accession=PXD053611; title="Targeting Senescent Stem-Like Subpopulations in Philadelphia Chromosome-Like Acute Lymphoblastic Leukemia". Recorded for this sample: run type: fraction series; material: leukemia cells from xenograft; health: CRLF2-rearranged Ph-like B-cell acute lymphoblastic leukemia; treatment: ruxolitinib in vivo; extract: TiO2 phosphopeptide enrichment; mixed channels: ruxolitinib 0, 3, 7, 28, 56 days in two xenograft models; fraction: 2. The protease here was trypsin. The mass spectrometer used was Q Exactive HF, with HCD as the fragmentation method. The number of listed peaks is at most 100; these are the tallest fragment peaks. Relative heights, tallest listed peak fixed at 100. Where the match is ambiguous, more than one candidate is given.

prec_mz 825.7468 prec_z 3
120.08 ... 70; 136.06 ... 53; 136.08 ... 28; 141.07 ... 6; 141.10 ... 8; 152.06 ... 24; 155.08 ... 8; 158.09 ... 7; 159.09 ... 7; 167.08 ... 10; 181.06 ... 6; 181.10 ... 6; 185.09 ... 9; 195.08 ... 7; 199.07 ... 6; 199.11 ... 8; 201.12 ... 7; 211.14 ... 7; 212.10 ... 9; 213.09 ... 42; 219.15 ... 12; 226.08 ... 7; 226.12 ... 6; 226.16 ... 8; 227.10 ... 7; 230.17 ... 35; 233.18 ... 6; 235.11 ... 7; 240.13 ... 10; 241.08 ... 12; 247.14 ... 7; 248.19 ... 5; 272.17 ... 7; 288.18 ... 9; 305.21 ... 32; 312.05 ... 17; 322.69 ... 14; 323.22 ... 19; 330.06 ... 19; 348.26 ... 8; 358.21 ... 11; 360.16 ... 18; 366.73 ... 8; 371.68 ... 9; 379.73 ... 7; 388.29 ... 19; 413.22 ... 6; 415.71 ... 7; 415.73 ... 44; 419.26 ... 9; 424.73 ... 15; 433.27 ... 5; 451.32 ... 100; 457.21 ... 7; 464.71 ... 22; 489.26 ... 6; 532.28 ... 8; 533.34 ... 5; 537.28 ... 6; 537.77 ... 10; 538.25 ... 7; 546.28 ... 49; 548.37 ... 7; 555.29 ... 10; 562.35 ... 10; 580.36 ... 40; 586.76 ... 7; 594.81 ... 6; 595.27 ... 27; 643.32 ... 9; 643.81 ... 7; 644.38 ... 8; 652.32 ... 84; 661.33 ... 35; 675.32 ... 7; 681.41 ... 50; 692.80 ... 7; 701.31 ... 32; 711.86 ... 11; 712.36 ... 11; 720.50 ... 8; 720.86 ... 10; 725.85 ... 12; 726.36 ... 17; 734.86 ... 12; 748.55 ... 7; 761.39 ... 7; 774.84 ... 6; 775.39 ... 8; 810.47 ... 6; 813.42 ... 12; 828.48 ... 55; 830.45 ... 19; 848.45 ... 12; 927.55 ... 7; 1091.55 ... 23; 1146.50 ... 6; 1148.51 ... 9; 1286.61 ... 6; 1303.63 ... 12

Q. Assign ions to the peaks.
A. y1 = 451.32; y2 = 580.36; y3 = 681.41; y4 = 828.48; y5 = 927.55; b1 = 419.26; b2^2 = 288.18; b3^2 = 371.68; b5^2 = 464.71; b6^2 = 538.25; b7^2 = 595.27; b9^2 = 701.31; b10^2 = 774.84; y2-H2O = 562.35; y4-H2O = 810.47; b3-H3PO4 = 644.38; b3-H3PO4^2 = 322.69; b4-H3PO4^2 = 358.21; b5-H3PO4 = 830.45; b5-H3PO4^2 = 415.73; b6-H3PO4^2 = 489.26; b7-H3PO4 = 1091.55; b7-H3PO4^2 = 546.28; b7-NH3^2 = 586.76; b8-H3PO4^2 = 594.81; b9-H3PO4 = 1303.63; b9-H3PO4^2 = 652.32; b9-NH3^2 = 692.80; b10-H3PO4^2 = 725.85; b11-H3PO4^2 = 775.39; int PD-CO = 185.09; int NP = 212.10; int PD = 213.09; int FV-CO = 219.15; int FV = 247.14; int PDF = 360.16; imm. F = 120.08; whole tag = 305.21; b10-H3PO4^2 iso1 = 726.36

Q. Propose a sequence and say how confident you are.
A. [TMTpro]-NRS[Phospho]ADFNPDFVFTEK[TMTpro]
ID confidence: 0.99

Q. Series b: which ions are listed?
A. b1, b2, b3, b5, b6, b7, b9 and b10.

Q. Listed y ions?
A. y1, y2, y3, y4 and y5.

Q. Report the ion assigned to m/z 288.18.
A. Identity of m/z 288.18: b2^2 - the first 2 residues (NR), charge 2+.

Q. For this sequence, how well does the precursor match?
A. The error is +2.3 ppm relative to the theoretical m/z of 825.7449.